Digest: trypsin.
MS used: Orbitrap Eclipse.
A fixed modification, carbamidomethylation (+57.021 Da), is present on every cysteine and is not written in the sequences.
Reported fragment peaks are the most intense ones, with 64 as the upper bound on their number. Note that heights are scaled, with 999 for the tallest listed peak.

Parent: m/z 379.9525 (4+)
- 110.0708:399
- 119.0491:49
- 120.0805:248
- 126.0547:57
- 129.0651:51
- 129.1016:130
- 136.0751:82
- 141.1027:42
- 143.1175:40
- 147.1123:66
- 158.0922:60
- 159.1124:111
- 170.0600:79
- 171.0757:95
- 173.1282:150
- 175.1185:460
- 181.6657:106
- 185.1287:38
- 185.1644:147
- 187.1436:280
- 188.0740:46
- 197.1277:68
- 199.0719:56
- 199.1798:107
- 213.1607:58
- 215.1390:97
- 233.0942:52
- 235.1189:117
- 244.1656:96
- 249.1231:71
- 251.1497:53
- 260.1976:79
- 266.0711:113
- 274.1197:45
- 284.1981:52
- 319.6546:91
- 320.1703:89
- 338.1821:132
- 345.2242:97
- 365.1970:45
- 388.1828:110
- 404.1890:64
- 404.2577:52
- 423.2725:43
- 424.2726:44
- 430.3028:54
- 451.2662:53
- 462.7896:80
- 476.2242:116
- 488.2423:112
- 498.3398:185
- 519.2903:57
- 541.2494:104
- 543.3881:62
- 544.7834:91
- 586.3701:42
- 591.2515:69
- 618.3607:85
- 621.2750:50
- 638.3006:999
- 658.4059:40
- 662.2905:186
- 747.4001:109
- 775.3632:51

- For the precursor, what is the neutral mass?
  1515.781 Da [(m/z − 1.00728) × 4].

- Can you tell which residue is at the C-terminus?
  That is arginine (R).

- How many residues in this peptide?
  A total of 13 residues.

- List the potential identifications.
  ESVILSLHPHNDR
Assignment confidence: 0.99
Other contenders: none

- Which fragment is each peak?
  110.0708 (immonium H), 158.0922 (y1-NH3), 175.1185 (y1), 199.0719 (b2-H2O), 319.6546 (y5 2+), 320.1703 (SLH-H2O internal), 338.1821 (SLH internal), 388.1828 (y6 2+), 404.1890 (y3), 451.2662 (LSLH internal), 488.2423 (y8 2+), 541.2494 (y4), 544.7834 (y9 2+), 621.2750 (y5-NH3), 638.3006 (y5), 775.3632 (y6)

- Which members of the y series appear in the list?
  y1, y3, y4, y5, y6, y8 and y9.

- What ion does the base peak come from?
  You are looking at y5 at m/z 638.3006, which corresponds to the last 5 residues (PHNDR), charge 1+.